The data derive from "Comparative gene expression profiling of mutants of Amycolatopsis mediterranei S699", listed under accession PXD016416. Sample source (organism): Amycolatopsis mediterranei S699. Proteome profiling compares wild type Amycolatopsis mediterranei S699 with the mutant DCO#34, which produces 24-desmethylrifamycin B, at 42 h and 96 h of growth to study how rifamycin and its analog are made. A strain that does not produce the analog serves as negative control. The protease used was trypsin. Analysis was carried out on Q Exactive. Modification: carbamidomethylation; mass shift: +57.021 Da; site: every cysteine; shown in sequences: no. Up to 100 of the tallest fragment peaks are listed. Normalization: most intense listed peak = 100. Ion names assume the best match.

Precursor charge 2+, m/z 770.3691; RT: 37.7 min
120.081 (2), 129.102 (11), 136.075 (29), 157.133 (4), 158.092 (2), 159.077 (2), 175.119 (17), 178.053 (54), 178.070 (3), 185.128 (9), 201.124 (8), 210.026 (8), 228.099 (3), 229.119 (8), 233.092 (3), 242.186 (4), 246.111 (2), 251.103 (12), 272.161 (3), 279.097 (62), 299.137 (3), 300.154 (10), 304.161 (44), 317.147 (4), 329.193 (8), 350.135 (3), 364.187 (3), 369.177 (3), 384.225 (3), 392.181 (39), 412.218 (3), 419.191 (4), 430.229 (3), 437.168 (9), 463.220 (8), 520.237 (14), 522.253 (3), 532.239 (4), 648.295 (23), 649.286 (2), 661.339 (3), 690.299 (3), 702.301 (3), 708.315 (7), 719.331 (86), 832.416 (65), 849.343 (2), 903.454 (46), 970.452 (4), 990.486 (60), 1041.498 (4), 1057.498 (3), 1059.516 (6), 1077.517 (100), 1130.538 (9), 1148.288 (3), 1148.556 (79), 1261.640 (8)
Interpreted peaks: 136.075 [immonium Y], 157.133 [internal IA-CO], 158.092 [y1-NH3], 159.077 [internal AS], 175.119 [y1], 185.128 [internal IA], 201.124 [internal DI-CO], 228.099 [internal ASS-H2O], 229.119 [internal DI], 246.111 [internal ASS], 251.103 [a2], 272.161 [internal IAS], 279.097 [b2], 300.154 [internal DIA], 304.161 [y2], 317.147 [internal ASSA], 364.187 [a3], 384.225 [internal AIAQ], 392.181 [b3], 419.191 [y3], 463.220 [b4], 520.237 [y4], 532.239 [b5-H2O], 648.295 [y5], 702.301 [y6-NH3], 708.315 [b7], 719.331 [y6], 832.416 [y7], 903.454 [y8], 990.486 [y9], 1059.516 [y10-H2O], 1077.517 [y10], 1130.538 [y11-H2O], 1148.556 [y11], 1261.640 [y12]
Proposed peptide: YDIASSAIAQTDER
Estimated confidence: near certain
Competing matches: none
Precursor error: +1.5 ppm
Share of listed intensity explained: 84%
Bonds covered: 12 of 13
From protein: ABC transporter substrate-binding protein (RAM_46495, A0A9R0P7P3)
Residues: 85-98
Order not fixed by the main ion series: Y1-D2